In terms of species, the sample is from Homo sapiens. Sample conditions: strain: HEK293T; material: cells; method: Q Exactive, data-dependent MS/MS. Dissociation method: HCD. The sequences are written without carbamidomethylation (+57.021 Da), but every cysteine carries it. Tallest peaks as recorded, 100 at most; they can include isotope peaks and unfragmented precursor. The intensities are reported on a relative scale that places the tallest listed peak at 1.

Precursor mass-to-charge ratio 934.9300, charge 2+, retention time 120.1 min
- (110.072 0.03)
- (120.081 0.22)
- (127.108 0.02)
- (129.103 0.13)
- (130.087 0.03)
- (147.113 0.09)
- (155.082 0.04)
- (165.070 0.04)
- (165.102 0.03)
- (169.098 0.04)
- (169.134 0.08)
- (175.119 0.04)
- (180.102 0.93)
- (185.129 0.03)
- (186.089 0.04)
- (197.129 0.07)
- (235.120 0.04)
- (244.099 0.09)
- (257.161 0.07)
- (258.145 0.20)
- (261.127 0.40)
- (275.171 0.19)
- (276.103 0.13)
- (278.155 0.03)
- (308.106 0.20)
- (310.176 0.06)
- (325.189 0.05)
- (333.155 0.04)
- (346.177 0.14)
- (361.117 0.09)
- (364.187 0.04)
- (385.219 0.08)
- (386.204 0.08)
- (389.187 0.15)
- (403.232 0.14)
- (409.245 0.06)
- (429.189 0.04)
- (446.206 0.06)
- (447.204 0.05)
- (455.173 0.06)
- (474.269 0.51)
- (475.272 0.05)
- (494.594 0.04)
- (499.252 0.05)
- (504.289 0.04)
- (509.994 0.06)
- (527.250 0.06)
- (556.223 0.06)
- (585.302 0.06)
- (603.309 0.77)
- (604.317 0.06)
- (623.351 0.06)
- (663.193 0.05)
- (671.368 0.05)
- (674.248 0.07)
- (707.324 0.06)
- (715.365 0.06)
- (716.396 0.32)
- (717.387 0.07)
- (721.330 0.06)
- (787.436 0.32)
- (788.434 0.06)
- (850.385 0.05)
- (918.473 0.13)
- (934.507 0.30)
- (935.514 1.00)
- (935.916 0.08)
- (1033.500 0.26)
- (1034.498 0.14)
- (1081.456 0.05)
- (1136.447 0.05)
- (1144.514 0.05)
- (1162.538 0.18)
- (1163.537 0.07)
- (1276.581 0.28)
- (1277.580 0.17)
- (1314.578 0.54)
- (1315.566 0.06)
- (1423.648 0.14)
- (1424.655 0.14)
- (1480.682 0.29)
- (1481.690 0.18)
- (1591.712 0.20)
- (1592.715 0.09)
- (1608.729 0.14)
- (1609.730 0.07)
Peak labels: 603.31 y5 | 474.27 y4 | 261.13 b2 | 716.40 y6 | 787.44 y7 | 1480.68 y13 | 1276.58 y11 | 1033.50 y9 | 120.08 imm F | 258.15 y2-NH3 | 1591.71 y14-NH3 | 275.17 y2 | 1162.54 y10 | 1481.69 y13 13C | 1277.58 y11 13C | 389.19 b3 | 1608.73 y14 | 1424.66 y12 13C | 403.23 y3 | 1034.50 y9 13C | 1423.65 y12 | 129.10 y1-H2O | 276.10 internal-M(ox)Q | 918.47 y8 | 147.11 y1 | 1592.72 y14-NH3 13C | 385.22 y3-H2O | 386.20 y3-NH3 | 257.16 y2-H2O | 1163.54 y10 13C | 1609.73 y14 13C | 197.13 b2-CH4SO | 788.43 y7 13C | 585.30 y5-H2O | 446.21 b4 | 707.32 b6 | 604.32 y5 13C | 1144.51 y10-H2O | 325.19 b3-CH4SO | 1136.45 b10-NH3 | 475.27 y4 13C | 333.16 internal-QGF | 429.19 b4-NH3 | 186.09 internal-QG | 130.09 y1-NH3 | 185.13 internal-AI
First choice: LM(ox)QGFNEDMAIEAQQK (0.99)
Mods: oxidation on M2 | Calculated monoisotopic mass: 1867.8444 Da | Intensity explained: 59% | Stretches of unproven order: L1-M2